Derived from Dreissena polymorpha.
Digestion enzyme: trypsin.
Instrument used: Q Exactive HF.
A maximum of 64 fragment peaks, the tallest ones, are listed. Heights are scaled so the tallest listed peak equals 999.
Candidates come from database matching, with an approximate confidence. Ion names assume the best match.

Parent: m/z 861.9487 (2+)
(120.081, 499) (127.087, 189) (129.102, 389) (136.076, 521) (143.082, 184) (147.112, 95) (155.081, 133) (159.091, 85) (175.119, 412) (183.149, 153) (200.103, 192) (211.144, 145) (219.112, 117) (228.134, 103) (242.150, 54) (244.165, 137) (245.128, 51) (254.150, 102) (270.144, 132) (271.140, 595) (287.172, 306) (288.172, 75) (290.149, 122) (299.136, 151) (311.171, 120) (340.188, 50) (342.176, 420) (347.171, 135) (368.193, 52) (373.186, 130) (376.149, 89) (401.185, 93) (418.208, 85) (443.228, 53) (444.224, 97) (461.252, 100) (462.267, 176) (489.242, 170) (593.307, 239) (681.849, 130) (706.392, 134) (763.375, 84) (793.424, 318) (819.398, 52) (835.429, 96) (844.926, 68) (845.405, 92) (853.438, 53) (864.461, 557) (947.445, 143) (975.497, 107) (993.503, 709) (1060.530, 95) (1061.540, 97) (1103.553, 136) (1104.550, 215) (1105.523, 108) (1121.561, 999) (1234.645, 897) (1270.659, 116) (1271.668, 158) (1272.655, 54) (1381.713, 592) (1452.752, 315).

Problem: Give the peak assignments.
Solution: [(120.081, "imm. F"), (143.082, "b2"), (175.119, "y1"), (200.103, "int. AQ"), (219.112, "int. AF"), (242.150, "int. LQ"), (271.140, "b3"), (342.176, "b4"), (347.171, "int. QAF"), (418.208, "int. AQAF"), (461.252, "a5"), (462.267, "y4"), (489.242, "b5"), (593.307, "y5"), (706.392, "y6"), (793.424, "y7"), (853.438, "precursor-NH3++"), (864.461, "y8"), (975.497, "y9-H2O"), (993.503, "y9"), (1103.553, "y10-H2O"), (1121.561, "y10"), (1234.645, "y11"), (1381.713, "y12"), (1452.752, "y13")]

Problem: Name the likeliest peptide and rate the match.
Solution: AAQAFLQEASLMTSVR
P(correct): 99%
Other candidates: n/a

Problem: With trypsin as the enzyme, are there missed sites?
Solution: No.

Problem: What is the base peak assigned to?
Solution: m/z 1121.561 is y10: the last 10 residues (QEASLMTSVR), charge 1+.